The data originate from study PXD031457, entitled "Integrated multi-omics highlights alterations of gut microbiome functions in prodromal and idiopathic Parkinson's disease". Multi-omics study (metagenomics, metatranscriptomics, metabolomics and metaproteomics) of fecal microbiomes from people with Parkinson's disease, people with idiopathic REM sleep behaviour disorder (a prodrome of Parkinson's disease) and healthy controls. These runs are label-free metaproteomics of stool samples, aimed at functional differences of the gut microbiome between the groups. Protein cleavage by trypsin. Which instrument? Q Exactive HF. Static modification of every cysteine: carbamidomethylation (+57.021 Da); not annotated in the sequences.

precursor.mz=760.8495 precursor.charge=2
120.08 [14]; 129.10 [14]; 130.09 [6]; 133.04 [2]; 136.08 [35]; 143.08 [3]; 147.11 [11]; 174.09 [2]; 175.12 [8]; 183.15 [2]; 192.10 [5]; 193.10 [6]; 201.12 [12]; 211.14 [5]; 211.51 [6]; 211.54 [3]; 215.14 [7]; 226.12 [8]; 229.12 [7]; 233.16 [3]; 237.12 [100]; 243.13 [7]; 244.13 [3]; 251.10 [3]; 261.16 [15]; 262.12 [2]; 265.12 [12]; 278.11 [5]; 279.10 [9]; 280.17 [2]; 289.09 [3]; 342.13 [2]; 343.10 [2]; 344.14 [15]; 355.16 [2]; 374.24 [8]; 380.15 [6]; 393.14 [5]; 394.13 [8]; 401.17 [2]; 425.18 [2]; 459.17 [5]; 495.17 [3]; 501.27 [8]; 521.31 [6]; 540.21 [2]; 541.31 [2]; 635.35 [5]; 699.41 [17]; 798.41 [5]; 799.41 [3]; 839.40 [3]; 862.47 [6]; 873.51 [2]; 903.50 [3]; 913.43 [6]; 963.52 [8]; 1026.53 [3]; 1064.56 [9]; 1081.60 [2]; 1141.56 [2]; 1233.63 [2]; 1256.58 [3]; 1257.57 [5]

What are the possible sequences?
TYDDLDYNFLNK
Posterior probability: 99%

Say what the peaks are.
- 147.11: y1
- 261.16: y2
- 374.24: y3
- 521.31: y4
- 635.35: y5
- 798.41: y6
- 913.43: y7
- 1026.53: y8
- 1141.56: y9
- 1256.58: y10
- 265.12: b2
- 380.15: b3
- 495.17: b4
- 129.10: y1-H2O
- 130.09: y1-NH3
- 244.13: y2-NH3
- 237.12: a2
- 201.12: internal DL-CO
- 229.12: internal DL
- 251.10: internal YD-CO
- 262.12: internal NF
- 278.11: internal YN
- 279.10: internal YD
- 344.14: internal DDL
- 393.14: internal DYN
- 394.13: internal YDD
- 425.18: internal YNF
- 459.17: internal DDLD
- 540.21: internal DYNF
- 120.08: imm F
- 136.08: imm Y
- 799.41: y6 isotope

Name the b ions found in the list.
b2, b3 and b4.

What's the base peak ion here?
Assignment for m/z 237.12: a2, i.e. the first 2 residues (TY), charge 1+, minus CO.

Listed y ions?
y1, y2, y3, y4, y5, y6, y7, y8, y9 and y10.

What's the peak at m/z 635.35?
m/z: 635.35 | Ion: y5 | Description: the last 5 residues (NFLNK), charge 1+